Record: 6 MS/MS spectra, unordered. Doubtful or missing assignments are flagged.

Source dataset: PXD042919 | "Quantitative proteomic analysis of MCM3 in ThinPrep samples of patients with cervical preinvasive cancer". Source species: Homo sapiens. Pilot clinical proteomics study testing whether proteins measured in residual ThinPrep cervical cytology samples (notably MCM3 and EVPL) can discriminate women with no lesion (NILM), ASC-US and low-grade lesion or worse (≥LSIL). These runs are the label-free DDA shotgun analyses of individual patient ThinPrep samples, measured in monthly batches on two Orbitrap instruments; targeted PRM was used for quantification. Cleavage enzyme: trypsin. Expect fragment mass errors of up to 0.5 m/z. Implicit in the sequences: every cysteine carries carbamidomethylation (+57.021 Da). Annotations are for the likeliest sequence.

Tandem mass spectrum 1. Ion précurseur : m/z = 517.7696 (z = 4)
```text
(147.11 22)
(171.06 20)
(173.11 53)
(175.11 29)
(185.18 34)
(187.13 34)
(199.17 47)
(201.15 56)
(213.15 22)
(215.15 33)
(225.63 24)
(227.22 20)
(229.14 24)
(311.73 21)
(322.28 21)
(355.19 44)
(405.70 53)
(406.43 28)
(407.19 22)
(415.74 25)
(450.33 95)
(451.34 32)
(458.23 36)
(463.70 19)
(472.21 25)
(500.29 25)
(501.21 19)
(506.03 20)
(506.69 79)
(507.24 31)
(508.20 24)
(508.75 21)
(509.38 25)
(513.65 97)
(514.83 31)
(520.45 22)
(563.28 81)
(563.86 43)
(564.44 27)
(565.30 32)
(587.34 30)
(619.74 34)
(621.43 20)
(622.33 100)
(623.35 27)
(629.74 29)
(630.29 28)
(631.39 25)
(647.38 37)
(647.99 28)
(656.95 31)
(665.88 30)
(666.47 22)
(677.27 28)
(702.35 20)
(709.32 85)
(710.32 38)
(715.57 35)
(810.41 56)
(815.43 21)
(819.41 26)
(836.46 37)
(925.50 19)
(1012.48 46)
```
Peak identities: 147.11 -> y1; 509.38 -> y5; 622.33 -> y6; 311.73 -> y6^2; 709.32 -> y7; 563.28 -> y11^2; 619.74 -> y12^2; 677.27 -> y13^2; 587.34 -> b5; 415.74 -> b7^2; 472.21 -> b8^2; 925.50 -> b8-18; 513.65 -> prec-18^4; 623.35 -> y6+i; 710.32 -> y7+i
Proposed peptide: TN[Deamidated]EKIKDLFPDGSISSSTK
Match confidence: 0.30
Also possible: TNEKIKDLFPDGSISSSTK via the M+1 peak (0.10); anything else (0.60)

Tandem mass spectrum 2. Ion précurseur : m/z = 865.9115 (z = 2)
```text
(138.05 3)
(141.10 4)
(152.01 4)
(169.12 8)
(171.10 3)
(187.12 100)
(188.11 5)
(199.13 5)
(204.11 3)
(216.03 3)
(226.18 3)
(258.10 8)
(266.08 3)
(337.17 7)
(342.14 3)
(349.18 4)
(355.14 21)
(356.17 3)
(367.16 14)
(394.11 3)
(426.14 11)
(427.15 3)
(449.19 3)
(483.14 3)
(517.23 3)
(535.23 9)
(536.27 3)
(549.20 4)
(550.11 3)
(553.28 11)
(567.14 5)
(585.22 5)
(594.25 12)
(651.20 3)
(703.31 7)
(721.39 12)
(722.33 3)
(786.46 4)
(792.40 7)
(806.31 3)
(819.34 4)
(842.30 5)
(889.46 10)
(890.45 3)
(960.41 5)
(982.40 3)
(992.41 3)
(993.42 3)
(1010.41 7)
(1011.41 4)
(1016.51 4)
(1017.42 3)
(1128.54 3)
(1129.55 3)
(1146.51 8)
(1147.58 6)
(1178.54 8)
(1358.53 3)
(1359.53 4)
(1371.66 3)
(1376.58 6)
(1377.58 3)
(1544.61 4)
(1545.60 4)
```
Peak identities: 187.12 -> y2; 258.10 -> y3; 355.14 -> y4; 553.28 -> y6; 721.39 -> y8; 792.40 -> y9; 889.46 -> y10; 1146.51 -> y12; 1371.66 -> y15; 585.22 -> b7; 842.30 -> b9; 1010.41 -> b11; 1178.54 -> b13; 1376.58 -> b15; 1544.61 -> b17; 169.12 -> y2-18; 337.17 -> y4-18; 535.23 -> y6-18; 703.31 -> y8-18; 1128.54 -> y12-18; 342.14 -> b4-18; 567.14 -> b7-18; 992.41 -> b11-18; 993.42 -> b11-17; 1358.53 -> b15-18; 1359.53 -> b15-17; 204.11 -> a3; 982.40 -> a11; 356.17 -> y4+i; 722.33 -> y8+i; 890.45 -> y10+i; 1011.41 -> b11+i; 1129.55 -> y12-18+i; 1147.58 -> y12+i; 1377.58 -> b15+i; 1545.60 -> b17+i
Proposed peptide: GSSQGPAPCPAPAPTPAPA
Match confidence: 0.99

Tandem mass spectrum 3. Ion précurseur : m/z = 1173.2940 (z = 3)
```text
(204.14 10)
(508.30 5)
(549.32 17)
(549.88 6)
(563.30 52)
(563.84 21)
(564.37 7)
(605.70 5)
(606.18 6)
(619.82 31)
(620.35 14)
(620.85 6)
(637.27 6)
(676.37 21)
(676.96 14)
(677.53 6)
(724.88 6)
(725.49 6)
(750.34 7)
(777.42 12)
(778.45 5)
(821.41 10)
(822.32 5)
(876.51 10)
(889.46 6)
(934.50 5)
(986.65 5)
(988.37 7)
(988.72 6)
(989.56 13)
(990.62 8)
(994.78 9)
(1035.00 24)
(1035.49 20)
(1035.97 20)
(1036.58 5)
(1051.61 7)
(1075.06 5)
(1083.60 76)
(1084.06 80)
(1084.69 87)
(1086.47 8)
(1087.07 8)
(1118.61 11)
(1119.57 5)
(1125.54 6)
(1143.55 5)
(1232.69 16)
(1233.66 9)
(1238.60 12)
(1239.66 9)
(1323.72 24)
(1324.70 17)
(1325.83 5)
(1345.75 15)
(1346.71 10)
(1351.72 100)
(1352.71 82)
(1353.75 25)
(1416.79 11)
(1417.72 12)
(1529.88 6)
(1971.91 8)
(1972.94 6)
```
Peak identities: 676.37 -> y6; 1051.61 -> y9; 821.41 -> b8; 989.56 -> b10; 1086.47 -> b11; 1143.55 -> b12; 637.27 -> b19^3; 563.30 -> b12-18^2; 822.32 -> b8+i; 990.62 -> b10+i
Proposed peptide: LQSRPAAPPAPGPGQLTLRLRACGLN[Deamidated]FADLMAR via the M+1 peak
Match confidence: 0.55
Also possible: LQ[Deamidated]SRPAAPPAPGPGQLTLRLRACGLNFADLMAR via the M+1 peak (0.15); LQSRPAAPPAPGPGQ[Deamidated]LTLRLRACGLNFADLMAR via the M+1 peak (0.05); anything else (0.25)

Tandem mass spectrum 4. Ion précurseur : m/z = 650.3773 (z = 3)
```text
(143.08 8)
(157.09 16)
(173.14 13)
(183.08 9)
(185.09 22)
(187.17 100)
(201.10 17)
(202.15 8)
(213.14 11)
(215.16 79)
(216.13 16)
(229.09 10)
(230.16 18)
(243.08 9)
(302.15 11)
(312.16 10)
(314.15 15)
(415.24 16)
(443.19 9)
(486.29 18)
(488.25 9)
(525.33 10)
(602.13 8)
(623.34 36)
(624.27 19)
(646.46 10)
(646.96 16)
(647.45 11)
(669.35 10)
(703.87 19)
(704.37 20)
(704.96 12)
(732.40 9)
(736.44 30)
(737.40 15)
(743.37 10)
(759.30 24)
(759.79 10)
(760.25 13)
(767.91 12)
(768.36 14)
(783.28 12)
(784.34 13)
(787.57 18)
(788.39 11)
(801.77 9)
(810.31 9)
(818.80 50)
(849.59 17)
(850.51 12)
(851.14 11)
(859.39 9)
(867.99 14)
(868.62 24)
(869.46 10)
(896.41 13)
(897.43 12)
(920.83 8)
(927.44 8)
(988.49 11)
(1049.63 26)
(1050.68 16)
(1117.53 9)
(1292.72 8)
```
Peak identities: 302.15 -> y2; 486.29 -> y4; 623.34 -> y5; 312.16 -> y5^2; 736.44 -> y6; 849.59 -> y7; 1049.63 -> y9; 1292.72 -> y12; 646.96 -> y12^2; 704.37 -> y13^2; 818.80 -> y15^2; 867.99 -> y16^2; 215.16 -> b2; 314.15 -> b3; 732.40 -> b14^2; 784.34 -> b8-17; 187.17 -> a2; 415.24 -> y3 or b4; 525.33 -> y9^2 or b5-18; 767.91 -> y14^2 or b15^2; 624.27 -> y5+i; 737.40 -> y6+i; 850.51 -> y7+i; 1050.68 -> y9+i
Proposed peptide: TLVTQNSGVEALIHAILR[Methyl]
Match confidence: 0.85
Also possible: anything else (0.15)

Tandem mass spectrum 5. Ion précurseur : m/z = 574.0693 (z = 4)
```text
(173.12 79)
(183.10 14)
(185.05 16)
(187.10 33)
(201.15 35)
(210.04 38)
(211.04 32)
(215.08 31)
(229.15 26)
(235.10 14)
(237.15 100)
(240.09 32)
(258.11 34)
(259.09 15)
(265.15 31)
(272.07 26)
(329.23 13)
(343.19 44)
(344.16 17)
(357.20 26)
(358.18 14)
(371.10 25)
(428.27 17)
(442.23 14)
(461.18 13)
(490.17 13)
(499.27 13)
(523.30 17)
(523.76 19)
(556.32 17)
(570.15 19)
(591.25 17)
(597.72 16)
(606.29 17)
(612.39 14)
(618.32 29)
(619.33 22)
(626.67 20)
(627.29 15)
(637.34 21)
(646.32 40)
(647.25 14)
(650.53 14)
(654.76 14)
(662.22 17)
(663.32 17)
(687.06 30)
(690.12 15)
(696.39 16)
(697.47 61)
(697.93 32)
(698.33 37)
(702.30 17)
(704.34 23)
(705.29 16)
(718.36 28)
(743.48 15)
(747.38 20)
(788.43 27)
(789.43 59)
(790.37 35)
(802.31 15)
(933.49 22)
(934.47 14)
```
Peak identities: 272.07 -> y2; 329.23 -> y3; 428.27 -> y4; 265.15 -> y5^2; 606.29 -> y11^2; 215.08 -> b2; 663.32 -> b14^2; 187.10 -> a2; 933.49 -> b19^2 or y19^2
Proposed peptide: DVLTTGAGNPVGDKLNVITVGPR
Match confidence: 0.50
Also possible: anything else (0.50)

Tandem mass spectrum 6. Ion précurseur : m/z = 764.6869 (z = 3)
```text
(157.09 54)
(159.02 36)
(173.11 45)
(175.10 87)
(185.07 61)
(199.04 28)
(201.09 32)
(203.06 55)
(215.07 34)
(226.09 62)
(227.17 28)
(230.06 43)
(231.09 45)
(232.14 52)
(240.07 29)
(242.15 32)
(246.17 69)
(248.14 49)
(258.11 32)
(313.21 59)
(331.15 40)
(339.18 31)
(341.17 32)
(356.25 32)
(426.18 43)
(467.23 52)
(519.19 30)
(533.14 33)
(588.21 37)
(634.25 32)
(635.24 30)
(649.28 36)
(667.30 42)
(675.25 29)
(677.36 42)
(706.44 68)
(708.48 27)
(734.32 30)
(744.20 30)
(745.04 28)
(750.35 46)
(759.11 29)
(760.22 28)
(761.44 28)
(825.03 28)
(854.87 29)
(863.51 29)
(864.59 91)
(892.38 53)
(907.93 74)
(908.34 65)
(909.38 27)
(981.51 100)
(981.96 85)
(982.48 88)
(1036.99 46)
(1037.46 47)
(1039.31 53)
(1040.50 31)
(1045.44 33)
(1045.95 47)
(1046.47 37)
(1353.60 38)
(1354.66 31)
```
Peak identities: 175.10 -> y1; 232.14 -> y2; 533.14 -> y5; 634.25 -> y6; 892.38 -> y8; 1039.31 -> y9; 649.28 -> y11^2; 1353.60 -> y12; 677.36 -> y12^2; 734.32 -> y13^2; 864.59 -> y15^2; 907.93 -> y16^2; 981.51 -> y17^2; 1045.95 -> y18^2; 203.06 -> b2; 331.15 -> b3; 240.07 -> b4^2; 157.09 -> y1-18; 185.07 -> b2-18; 759.11 -> prec-18^3; 1040.50 -> y9+i; 1354.66 -> y12+i
Proposed peptide: TTQFSCTLGEKFEETTAD[Methyl]GR
Match confidence: 0.45
Also possible: TTQFSCTLGEKFEE[Methyl]TTADGR (0.20); TTQFSCTLGEKFE[Methyl]ETTADGR (0.10); anything else (0.25)